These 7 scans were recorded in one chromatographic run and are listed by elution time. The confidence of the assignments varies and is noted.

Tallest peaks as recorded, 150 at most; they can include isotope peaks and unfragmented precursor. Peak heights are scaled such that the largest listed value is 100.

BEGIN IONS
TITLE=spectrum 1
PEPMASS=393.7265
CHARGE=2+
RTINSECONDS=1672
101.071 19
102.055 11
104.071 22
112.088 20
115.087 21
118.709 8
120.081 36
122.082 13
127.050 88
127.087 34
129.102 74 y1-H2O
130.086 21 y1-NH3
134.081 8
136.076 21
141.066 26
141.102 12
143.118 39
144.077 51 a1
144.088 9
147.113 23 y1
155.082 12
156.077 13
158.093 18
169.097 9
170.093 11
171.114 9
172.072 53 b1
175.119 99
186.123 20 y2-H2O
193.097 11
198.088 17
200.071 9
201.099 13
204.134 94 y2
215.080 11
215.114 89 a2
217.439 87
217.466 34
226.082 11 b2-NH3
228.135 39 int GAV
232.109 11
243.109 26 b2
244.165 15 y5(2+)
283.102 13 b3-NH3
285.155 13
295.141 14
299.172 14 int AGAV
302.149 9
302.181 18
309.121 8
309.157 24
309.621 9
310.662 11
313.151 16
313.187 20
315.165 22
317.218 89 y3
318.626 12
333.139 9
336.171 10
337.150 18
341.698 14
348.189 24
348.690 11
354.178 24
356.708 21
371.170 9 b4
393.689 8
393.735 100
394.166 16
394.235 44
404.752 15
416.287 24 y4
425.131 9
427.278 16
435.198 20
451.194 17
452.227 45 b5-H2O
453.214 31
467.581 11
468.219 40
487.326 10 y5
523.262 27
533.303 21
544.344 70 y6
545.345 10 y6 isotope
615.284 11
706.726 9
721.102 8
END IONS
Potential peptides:
1) (cam)-NAGAVIGK (85%)
Mods: carbamidomethylation on the N-terminus
Calculated mass: 785.4396 Da
Backbone bonds with an ion: 7 of 7
Protein match: Heterogeneous nuclear ribonucleoprotein K (HNRNPK, P61978)
Protein's organism: Homo sapiens

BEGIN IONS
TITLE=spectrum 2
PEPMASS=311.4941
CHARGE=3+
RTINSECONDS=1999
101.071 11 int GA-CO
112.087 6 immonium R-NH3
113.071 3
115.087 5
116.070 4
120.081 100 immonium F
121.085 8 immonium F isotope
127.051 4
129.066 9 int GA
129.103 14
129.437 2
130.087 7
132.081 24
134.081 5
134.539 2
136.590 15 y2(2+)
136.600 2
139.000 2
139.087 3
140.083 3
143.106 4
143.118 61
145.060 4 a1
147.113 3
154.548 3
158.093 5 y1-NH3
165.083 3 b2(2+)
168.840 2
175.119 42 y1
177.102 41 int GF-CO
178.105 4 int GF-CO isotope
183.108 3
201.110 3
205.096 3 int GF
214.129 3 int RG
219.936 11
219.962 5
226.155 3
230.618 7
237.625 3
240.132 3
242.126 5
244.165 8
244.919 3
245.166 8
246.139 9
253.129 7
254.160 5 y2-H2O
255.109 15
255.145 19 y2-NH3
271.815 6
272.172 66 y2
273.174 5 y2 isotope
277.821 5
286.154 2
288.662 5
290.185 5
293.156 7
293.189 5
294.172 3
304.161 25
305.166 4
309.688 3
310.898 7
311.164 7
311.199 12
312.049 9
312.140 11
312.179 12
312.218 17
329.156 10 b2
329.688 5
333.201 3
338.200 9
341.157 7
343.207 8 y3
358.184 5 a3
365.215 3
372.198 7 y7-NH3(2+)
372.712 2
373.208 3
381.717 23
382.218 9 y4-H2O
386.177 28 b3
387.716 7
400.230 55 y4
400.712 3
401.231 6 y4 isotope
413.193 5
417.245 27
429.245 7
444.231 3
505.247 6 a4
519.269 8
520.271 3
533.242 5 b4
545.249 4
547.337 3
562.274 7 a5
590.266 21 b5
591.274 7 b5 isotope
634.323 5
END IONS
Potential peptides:
1) (cam)-DRGFGAPR (45%)
2) D(cam)RGFGAPR (25%)
The peaks do not settle the modification site.

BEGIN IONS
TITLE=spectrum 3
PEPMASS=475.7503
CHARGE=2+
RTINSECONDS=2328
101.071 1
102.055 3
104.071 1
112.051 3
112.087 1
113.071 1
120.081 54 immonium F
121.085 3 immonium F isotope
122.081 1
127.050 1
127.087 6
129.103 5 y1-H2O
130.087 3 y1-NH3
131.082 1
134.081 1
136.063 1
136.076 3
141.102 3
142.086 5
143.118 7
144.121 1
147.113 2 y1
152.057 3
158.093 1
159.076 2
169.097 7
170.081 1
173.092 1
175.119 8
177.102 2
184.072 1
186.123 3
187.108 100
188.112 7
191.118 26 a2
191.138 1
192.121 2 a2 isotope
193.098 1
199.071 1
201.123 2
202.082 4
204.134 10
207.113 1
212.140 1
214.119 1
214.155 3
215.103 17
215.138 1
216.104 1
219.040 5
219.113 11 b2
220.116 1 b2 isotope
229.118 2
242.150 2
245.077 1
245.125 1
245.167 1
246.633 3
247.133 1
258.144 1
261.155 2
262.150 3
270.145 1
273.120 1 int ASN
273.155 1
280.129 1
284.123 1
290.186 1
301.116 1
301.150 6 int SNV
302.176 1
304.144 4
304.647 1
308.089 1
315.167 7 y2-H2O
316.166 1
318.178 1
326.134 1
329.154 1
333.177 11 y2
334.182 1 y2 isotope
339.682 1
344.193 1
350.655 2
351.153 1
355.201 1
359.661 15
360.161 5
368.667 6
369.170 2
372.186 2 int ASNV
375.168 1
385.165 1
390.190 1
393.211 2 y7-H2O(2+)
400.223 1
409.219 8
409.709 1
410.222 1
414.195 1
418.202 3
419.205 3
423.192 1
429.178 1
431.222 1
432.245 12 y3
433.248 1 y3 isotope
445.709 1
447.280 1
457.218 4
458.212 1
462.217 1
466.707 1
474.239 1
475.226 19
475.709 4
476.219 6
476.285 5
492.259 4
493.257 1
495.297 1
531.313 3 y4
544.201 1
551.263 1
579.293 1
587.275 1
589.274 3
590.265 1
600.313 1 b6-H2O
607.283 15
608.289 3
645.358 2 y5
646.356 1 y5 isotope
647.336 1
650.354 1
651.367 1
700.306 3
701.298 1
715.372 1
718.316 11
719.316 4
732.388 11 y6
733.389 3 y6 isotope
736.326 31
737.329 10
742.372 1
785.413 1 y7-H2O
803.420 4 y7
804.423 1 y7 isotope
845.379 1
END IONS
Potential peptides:
1) FASNVVE(cam)K (75%)

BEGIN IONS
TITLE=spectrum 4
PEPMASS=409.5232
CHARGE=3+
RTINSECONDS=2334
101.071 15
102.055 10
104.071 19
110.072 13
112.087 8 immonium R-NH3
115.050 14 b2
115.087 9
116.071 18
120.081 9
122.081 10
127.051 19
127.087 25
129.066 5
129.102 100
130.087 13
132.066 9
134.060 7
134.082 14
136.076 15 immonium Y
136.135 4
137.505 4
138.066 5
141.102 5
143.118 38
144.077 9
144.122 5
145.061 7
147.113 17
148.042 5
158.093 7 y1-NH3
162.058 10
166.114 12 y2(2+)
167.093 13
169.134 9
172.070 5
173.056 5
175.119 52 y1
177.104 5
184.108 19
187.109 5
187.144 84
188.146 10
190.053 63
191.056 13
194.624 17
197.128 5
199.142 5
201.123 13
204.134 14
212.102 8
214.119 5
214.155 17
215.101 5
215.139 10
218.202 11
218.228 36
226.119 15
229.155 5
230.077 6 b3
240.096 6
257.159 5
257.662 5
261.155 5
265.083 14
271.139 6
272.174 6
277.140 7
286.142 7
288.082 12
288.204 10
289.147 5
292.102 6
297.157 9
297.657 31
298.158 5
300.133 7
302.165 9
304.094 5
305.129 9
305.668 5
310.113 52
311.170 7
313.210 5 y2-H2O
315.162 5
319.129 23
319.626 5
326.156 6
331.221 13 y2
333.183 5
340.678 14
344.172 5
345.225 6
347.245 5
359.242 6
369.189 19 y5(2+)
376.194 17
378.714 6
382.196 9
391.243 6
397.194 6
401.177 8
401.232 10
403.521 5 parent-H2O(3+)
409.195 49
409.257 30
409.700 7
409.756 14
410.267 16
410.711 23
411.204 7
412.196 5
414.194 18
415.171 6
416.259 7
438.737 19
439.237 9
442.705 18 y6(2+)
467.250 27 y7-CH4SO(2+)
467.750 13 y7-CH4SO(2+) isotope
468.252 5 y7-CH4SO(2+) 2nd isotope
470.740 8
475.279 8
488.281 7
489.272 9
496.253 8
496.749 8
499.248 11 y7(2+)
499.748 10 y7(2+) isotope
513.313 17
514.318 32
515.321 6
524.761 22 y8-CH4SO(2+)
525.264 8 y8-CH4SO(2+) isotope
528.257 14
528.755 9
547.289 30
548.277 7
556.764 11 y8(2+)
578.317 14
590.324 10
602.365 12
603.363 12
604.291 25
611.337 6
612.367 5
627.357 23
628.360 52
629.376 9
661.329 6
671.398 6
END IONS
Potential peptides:
1) GGDLM(ox)AYD(cam)RR (30%)
2) (cam)-GGDLM(ox)AYDRR (5%)
The peaks do not settle the modification site.

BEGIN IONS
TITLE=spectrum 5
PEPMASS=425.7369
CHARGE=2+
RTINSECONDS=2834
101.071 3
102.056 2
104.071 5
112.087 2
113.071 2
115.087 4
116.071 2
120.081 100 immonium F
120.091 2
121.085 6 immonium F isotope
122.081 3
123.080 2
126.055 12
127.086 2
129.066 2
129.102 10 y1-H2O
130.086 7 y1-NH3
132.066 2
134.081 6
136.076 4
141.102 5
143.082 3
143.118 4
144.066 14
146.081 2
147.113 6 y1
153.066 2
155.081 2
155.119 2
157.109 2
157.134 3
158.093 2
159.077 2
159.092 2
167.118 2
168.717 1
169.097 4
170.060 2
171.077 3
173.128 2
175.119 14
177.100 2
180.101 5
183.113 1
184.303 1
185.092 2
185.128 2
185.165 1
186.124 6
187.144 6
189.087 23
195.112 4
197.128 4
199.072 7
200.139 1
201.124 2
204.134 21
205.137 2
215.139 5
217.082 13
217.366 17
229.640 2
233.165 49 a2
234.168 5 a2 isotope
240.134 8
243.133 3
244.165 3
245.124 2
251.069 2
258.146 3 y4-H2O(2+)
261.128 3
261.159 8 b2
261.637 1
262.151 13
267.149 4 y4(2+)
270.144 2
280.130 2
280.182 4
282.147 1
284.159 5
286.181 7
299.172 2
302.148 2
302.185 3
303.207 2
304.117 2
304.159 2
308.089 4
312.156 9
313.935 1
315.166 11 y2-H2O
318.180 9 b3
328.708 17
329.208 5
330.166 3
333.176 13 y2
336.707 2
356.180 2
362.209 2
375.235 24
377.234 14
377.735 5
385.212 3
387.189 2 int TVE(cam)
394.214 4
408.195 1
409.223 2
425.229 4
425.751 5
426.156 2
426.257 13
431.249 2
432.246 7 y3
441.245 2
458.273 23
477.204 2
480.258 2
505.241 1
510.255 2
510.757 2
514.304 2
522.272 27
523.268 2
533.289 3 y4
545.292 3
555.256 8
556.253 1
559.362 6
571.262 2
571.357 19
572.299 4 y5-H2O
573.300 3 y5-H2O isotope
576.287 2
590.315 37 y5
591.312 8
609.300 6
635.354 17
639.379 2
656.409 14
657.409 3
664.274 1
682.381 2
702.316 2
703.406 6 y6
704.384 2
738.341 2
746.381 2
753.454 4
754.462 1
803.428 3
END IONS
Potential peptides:
1) FLGTVE(cam)K (75%)

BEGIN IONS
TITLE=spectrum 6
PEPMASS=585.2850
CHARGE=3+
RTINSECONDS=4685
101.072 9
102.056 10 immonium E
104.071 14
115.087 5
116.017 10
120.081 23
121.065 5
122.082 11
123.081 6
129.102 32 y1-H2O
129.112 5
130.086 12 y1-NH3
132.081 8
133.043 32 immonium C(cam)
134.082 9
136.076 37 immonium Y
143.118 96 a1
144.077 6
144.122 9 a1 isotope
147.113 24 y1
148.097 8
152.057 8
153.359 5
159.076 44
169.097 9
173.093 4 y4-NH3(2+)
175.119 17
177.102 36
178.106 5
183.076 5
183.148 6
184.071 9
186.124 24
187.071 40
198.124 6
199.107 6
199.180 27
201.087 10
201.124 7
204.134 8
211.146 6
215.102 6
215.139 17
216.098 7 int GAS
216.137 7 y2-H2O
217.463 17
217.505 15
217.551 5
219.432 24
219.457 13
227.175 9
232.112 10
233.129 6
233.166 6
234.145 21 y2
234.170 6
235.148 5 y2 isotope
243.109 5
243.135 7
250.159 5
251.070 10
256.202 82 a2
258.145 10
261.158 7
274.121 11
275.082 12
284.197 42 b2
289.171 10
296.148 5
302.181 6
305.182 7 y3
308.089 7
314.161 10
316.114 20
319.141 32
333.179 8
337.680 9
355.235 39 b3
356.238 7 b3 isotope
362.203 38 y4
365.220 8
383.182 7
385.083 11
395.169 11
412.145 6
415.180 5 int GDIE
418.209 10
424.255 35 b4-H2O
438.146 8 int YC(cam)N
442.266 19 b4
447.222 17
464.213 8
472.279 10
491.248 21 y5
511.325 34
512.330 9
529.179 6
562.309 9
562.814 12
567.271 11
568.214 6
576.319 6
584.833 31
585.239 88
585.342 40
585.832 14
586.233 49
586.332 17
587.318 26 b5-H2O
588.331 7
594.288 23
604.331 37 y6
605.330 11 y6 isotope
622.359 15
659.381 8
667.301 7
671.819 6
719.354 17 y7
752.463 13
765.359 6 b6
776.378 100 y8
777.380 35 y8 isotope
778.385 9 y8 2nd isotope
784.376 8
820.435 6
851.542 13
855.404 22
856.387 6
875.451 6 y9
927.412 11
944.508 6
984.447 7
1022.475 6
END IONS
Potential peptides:
1) (cam)-LIASYC(cam)NVGDIEGASK (75%)

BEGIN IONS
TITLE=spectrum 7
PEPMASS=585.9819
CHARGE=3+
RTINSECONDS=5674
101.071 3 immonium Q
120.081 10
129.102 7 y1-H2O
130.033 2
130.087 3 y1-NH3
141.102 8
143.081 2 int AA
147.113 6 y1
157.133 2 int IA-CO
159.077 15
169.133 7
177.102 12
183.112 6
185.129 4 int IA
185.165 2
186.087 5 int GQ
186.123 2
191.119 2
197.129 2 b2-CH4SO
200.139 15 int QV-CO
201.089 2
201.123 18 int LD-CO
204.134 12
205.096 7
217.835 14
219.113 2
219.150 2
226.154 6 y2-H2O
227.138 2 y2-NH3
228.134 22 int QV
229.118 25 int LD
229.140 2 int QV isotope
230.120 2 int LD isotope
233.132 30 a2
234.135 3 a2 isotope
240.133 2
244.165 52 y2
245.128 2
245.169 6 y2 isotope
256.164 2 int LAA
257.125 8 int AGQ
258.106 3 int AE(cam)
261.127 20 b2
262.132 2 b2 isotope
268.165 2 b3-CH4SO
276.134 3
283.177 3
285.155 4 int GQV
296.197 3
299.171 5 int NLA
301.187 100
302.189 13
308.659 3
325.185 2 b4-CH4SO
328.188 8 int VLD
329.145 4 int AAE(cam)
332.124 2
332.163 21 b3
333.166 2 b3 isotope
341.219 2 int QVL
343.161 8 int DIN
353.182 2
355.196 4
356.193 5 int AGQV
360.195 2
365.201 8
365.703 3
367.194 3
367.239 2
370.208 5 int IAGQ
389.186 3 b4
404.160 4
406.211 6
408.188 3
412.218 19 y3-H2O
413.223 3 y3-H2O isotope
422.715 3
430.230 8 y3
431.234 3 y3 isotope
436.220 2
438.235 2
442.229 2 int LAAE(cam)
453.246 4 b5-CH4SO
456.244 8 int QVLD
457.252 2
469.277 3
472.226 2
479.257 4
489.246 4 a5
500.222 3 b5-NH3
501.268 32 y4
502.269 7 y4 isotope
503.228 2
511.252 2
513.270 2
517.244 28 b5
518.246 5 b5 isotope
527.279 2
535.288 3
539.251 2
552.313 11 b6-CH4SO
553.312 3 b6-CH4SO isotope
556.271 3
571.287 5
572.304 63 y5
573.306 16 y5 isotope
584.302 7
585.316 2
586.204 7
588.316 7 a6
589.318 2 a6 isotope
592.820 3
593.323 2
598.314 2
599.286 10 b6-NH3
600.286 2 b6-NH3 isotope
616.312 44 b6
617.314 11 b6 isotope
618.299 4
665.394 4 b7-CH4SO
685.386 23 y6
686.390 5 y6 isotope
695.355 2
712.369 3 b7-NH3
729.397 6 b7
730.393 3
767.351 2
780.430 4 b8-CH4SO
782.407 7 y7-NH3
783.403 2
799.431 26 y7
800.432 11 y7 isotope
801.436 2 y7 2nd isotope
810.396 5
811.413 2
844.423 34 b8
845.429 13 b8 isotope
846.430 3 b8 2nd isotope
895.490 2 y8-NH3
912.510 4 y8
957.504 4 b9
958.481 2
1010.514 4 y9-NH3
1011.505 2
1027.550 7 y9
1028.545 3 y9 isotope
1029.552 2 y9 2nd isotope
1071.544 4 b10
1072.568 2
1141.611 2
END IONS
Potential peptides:
1) M(ox)IAGQVLDINLAAE(cam)PK (75%)

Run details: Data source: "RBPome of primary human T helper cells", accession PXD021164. The sample was sourced from Homo sapiens. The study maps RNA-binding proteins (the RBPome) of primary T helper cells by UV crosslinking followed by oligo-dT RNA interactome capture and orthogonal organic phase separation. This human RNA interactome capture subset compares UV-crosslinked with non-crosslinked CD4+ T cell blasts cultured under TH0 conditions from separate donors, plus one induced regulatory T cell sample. Conditions of this sample: material: CD4+ T helper cells (TH0 culture); treatment: UV crosslinking; extract: oligo-dT RNA interactome capture eluate, RNase treated. The sample was digested using trypsin. Fragment spectra were generated by HCD and measured on Q Exactive HF.